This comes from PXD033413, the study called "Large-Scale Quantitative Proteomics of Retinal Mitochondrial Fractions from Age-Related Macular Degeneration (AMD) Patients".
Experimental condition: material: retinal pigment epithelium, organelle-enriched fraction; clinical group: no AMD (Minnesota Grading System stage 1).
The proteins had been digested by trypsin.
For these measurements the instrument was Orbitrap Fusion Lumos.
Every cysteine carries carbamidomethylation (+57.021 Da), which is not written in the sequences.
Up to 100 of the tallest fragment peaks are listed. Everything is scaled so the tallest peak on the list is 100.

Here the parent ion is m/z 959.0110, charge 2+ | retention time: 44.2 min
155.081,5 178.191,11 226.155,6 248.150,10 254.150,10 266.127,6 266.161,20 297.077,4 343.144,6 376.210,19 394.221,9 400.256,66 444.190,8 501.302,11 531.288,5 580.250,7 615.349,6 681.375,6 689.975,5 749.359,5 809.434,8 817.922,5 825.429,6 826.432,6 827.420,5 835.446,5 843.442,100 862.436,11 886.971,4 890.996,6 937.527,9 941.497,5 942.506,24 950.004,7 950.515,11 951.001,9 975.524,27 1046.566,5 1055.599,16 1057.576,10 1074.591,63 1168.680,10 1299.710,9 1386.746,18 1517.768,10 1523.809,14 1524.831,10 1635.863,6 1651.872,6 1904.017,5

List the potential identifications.
#1 HKQHSMILVPMNTPGVK 99%

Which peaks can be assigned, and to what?
155.081 -> int. PG | 248.150 -> b2-H2O | 254.150 -> int. PGV | 266.127 -> int. QH | 266.161 -> b2 | 343.144 -> int. PMN | 376.210 -> b3-H2O | 394.221 -> b3 | 400.256 -> y4 | 444.190 -> int. PMNT | 501.302 -> y5 | 531.288 -> b4 | 615.349 -> y6 | 749.359 -> b6 | 817.922 -> y15-NH3^2+ | 825.429 -> y8-H2O | 826.432 -> y15^2+ | 827.420 -> b15-H2O^2+ | 843.442 -> y8 | 862.436 -> b7 | 942.506 -> y9 | 950.004 -> prec-H2O^2+ | 950.515 -> prec-NH3^2+ | 975.524 -> b8 | 1055.599 -> y10 | 1057.576 -> b9-NH3 | 1074.591 -> b9 | 1168.680 -> y11 | 1299.710 -> y12 | 1386.746 -> y13 | 1517.768 -> b13 | 1523.809 -> y14 | 1651.872 -> y15